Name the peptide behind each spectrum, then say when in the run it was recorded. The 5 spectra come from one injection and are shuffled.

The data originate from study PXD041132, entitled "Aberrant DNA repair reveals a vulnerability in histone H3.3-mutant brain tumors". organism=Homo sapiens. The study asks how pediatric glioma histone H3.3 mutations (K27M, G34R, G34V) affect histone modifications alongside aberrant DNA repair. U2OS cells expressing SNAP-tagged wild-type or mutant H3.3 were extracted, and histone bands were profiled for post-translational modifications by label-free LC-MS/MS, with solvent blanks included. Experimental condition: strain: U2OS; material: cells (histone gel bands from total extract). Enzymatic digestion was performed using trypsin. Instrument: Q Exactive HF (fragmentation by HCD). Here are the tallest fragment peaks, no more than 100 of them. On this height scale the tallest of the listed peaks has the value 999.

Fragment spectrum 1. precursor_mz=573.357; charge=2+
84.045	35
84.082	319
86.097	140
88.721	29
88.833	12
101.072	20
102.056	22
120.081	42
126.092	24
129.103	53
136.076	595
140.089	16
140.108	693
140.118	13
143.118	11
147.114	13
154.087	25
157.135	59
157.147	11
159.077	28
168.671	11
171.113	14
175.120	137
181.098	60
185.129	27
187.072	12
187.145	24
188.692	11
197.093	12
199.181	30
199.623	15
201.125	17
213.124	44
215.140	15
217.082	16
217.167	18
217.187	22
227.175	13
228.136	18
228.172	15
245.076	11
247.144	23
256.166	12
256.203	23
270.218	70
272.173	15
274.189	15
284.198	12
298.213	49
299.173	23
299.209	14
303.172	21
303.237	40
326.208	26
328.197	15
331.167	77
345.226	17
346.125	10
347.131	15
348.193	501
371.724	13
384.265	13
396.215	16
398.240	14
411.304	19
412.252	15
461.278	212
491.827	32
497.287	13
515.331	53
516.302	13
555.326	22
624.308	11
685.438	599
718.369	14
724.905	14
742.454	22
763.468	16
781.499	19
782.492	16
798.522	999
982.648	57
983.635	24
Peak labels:
ion	m/z
y1 +R	175.120
y2 +V	274.189
y3 +A	345.226
y5 +GL	515.331
y7 +LG	685.438
y8 +L	798.522
y9 +K(+56.03)	982.648
y9^2+	491.827
b2 +YK(+56.03)	348.193
b3 +L	461.278
y3-NH3	328.197
y6-NH3	555.326
y8-NH3	781.499
b2-NH3	331.167
internal LG-CO	143.118
internal LA-CO	157.135
internal LG	171.113
internal LA	185.129
internal LL-CO	199.181
internal LL	227.175
internal LGG	228.136
internal K(+56.03)L-CO	270.218
internal LLG	284.198
internal K(+56.03)L	298.213
internal GGLA	299.173
imm. L/I	86.097
imm. Y	136.076
Rank 1: YK(+56.03)LLGGLAVR (prob. 90%)
Retention time: 58.2 min

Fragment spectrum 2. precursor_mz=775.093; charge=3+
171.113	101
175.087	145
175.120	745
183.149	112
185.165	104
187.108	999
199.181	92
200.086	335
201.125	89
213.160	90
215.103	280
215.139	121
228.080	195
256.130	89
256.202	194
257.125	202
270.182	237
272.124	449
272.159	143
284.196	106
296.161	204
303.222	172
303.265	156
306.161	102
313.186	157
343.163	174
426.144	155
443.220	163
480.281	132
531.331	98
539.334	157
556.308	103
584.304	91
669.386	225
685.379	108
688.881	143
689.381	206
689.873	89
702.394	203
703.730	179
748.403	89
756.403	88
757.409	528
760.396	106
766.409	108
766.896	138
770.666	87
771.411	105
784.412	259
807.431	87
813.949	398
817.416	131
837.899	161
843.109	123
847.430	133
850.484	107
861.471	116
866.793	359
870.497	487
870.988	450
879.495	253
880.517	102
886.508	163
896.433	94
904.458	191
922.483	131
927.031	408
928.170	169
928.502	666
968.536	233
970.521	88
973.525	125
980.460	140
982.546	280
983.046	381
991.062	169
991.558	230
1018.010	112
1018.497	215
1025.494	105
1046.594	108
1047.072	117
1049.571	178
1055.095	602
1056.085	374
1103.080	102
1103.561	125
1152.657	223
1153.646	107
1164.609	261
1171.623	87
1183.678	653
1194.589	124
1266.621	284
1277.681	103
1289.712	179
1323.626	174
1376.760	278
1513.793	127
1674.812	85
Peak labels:
ion	m/z
y1 +R	175.120
y3 +MH	443.220
y4 +L	556.308
y5 +I	669.386
y6 +D	784.412
y7 +K(+56.03)	968.536
y8 +K(+56.03)	1152.657
y9 +H	1289.712
y10 +S	1376.760
y10^2+	688.881
y11 +H	1513.793
y11^2+	757.409
y12^2+ +L	813.949
y13^2+ +L	870.497
y14^2+ +I	927.031
y15^2+ +Q	991.062
y17^2+ +GA	1055.095
y17^3+	703.730
b2 +DV	215.103
b3 +G	272.124
b4 +A	343.163
b6 +QI	584.304
b11	1171.623
y6-H2O	766.409
y11-H2O^2+	748.403
y15-NH3^2+	982.546
y17-NH3^2+	1046.594
a2	187.108
internal GAQ	257.125
internal AQI	313.186
y10^2+ iso1	689.381
y15-NH3^2+ iso1	983.046
y15^2+ iso1	991.558
Rank 1: DVGAQILLHSHK(+56.03)K(+56.03)DILMHR (prob. 90%)
Retention time: 57.6 min

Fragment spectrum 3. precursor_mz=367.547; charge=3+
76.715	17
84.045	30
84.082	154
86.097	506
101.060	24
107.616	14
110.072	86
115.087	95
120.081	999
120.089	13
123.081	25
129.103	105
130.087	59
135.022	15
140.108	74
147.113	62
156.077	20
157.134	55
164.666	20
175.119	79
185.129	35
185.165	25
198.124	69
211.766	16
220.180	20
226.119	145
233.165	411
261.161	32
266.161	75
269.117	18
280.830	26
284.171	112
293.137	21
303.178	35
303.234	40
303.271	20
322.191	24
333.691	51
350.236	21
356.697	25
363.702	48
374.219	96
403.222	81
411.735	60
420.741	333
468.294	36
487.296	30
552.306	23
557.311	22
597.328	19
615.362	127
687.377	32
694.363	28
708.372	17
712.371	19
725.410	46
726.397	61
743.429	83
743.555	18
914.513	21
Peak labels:
ion	m/z
y1 +K	147.113
y2 +H	284.171
y3 +K(+56.03)	468.294
y4 +F	615.362
y5 +Q	743.429
y6^2+ +P	420.741
y6^3+	280.830
b2 +FL	261.161
y1-H2O	129.103
y1-NH3	130.087
y2-H2O	266.161
y5-NH3	726.397
y5-NH3^2+	363.702
a2	233.165
internal PQ-CO	198.124
internal PQ	226.119
internal K(+56.03)H	322.191
internal PQFK(+56.03)	557.311
imm. Q-NH3	84.045
imm. K-NH3	84.082
imm. L/I	86.097
imm. H	110.072
imm. F	120.081
Rank 1: FLPQFK(+56.03)HK (prob. 90%)
Retention time: 46.4 min

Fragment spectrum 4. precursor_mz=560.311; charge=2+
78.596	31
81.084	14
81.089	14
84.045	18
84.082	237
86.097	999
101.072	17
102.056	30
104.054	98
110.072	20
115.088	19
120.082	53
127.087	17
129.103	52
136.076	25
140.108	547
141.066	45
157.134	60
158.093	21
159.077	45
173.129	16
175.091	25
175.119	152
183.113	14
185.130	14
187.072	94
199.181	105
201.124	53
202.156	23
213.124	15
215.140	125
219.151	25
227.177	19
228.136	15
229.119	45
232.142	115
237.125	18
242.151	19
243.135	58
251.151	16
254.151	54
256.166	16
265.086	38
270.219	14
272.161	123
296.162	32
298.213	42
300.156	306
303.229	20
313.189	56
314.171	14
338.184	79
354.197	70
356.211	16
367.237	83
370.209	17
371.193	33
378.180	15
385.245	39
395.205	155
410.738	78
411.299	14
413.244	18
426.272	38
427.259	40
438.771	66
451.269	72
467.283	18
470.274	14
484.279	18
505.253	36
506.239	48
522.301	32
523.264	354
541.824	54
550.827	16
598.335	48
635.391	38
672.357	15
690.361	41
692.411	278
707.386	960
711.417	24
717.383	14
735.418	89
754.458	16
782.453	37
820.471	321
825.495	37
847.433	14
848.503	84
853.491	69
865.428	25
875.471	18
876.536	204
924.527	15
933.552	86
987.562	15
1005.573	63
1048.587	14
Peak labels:
ion	m/z
y1 +R	175.119
y2 +G	232.142
y3 +Y	395.205
y4 +Q	523.264
y5 +K(+56.03)	707.386
y5^2+	354.197
y6 +I	820.471
y6^2+	410.738
y7 +L	933.552
y7^2+	467.283
y8 +D	1048.587
b2 +AD	187.072
b3 +L	300.156
b4 +I	413.244
y1-NH3	158.093
y3-NH3	378.180
y4-H2O	505.253
y4-NH3	506.239
y5-NH3	690.361
a2	159.077
a3	272.161
a4	385.245
internal LI-CO	199.181
internal DL-CO	201.124
internal LI	227.177
internal DL	229.119
internal IK(+56.03)-CO	270.219
internal IK(+56.03)	298.213
internal K(+56.03)Q	313.189
internal LIK(+56.03)	411.299
internal IK(+56.03)Q	426.272
imm. Q-NH3	84.045
imm. L/I	86.097
imm. Q	101.072
imm. Y	136.076
Rank 1: ADLIK(+56.03)QYGR (prob. 90%)
Retention time: 46.1 min

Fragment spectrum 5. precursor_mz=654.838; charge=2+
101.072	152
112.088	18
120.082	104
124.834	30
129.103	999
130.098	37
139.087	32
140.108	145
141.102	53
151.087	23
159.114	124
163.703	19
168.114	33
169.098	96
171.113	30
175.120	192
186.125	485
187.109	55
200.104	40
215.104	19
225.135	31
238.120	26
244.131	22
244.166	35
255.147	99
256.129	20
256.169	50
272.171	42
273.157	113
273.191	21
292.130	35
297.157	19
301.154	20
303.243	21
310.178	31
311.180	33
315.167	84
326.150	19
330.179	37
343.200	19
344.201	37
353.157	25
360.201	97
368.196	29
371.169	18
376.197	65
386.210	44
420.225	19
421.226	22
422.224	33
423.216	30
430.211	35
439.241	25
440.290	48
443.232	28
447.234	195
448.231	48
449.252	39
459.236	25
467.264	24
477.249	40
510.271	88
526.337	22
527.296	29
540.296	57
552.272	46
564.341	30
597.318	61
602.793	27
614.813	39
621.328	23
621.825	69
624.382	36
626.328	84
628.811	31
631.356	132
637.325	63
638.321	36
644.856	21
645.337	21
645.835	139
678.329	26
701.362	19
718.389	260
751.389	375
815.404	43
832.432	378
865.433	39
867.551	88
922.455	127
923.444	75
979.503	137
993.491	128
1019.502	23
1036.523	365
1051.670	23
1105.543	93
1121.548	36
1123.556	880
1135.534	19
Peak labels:
ion	m/z
y1 +R	175.120
y3 +GQ	360.201
y4 +S	447.234
y5 +K(+56.03)	631.356
y6 +S	718.389
y7 +N	832.432
y8 +F	979.503
y9 +G	1036.523
y10 +S	1123.556
y11^2+ +K	626.328
b2 +GK	186.125
b3 +S	273.157
b4 +G	330.179
b5 +F	477.249
b7 +NS	678.329
y4-NH3	430.211
y6-NH3	701.362
y7-NH3	815.404
y9-NH3	1019.502
y10-H2O	1105.543
b2-H2O	168.114
b2-NH3	169.098
b3-H2O	255.147
b3-NH3	256.129
b5-H2O	459.236
b8-NH3^2+	423.216
a5	449.252
precursor-H2O^2+	645.835
internal SGF	292.130
internal KSGF	420.225
imm. Q	101.072
imm. R-NH3	112.088
imm. F	120.082
Rank 1: GKSGFNSK(+56.03)SGQR (prob. 90%)
Retention time: 28.8 min